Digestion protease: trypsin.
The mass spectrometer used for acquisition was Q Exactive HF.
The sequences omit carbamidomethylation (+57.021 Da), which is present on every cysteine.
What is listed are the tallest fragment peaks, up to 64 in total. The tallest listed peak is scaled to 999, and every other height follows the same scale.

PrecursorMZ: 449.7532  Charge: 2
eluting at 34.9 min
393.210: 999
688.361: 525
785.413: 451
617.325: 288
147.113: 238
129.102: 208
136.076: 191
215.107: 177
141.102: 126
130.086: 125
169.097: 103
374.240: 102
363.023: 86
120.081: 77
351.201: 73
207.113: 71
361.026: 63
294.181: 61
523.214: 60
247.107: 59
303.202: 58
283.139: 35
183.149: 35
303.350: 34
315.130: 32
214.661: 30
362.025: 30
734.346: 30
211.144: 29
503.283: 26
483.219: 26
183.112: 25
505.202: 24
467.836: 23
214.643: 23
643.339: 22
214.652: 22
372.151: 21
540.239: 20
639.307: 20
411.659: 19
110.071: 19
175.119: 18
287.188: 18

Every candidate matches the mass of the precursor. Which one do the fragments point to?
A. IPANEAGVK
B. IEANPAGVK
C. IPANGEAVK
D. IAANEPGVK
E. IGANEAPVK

The answer is IPANEAGVK, option A. Matching the b and y ions to the spectrum gives 9 for A, 5 for B, 7 for C, 5 for D and 3 for E.

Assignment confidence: very high
Ion assignments:
129.102 y1-H2O
130.086 y1-NH3
141.102 internal PA-CO
147.113 y1
169.097 internal PA
183.149 a2
211.144 b2
283.139 internal PAN
303.202 y3
315.130 internal ANE
372.151 internal NEAG
374.240 y4
393.210 y8++
483.219 internal PANEA
503.283 y5
540.239 internal PANEAG
617.325 y6
688.361 y7
785.413 y8